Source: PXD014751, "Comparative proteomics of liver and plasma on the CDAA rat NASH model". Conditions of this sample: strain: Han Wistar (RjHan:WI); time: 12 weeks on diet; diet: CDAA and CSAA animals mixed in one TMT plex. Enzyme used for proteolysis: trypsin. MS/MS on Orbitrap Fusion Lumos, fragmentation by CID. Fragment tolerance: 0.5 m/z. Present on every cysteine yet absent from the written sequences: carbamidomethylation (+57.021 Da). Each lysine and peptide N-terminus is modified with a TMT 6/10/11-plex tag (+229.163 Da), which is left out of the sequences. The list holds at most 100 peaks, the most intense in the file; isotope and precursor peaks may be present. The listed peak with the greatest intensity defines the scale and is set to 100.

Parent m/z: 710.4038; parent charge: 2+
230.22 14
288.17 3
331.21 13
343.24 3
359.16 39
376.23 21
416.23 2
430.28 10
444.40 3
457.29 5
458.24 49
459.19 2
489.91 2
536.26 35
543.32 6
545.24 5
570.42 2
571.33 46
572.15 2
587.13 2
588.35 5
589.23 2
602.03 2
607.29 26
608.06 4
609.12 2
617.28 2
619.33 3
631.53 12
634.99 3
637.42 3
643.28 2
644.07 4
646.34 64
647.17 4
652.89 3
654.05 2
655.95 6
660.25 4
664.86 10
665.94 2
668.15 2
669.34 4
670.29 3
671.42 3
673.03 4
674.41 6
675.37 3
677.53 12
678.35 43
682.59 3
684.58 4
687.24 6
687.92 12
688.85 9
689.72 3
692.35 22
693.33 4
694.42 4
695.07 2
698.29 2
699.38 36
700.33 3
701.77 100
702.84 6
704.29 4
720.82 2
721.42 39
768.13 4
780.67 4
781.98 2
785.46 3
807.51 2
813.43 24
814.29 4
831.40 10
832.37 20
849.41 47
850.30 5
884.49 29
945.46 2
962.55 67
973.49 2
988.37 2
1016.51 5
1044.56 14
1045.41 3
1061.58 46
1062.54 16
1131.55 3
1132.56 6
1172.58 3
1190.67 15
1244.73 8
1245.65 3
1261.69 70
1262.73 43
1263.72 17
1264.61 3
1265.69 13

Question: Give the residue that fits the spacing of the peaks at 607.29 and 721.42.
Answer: It works out to 114.13, which fits asparagine (N) (residue mass 114.04).

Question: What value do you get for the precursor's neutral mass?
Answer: (m/z − 1.00728) × 2 = 1418.793 Da.

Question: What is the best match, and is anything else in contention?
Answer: EVIQNACK [0.99]

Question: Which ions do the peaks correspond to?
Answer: y1 (376.23); y2 (536.26); y3 (607.29); y4 (721.42); y5 (849.41); y6 (962.55); y7 (1061.58); b1 (359.16); b2 (458.24); b3 (571.33); b4 (699.38); b5 (813.43); b6 (884.49); y4-NH3 (704.29); y5-H2O (831.40); y5-NH3 (832.37); y6-NH3 (945.46); a1 (331.21); a2 (430.28); a3 (543.32); a4 (671.42); a5 (785.46); a7 (1016.51); b7 or y7-NH3 (1044.56); p-H2O++ (701.77); b2 isotope (459.19); b3 isotope (572.15); b4 isotope (700.33); b5 isotope (814.29); y5 isotope (850.30); y7 isotope (1062.54)

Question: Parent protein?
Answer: Clustered mitochondria protein homolog (Cluh, A0A0U1RRV5), residues 736 to 743 (other genes whose proteins hold it: 1).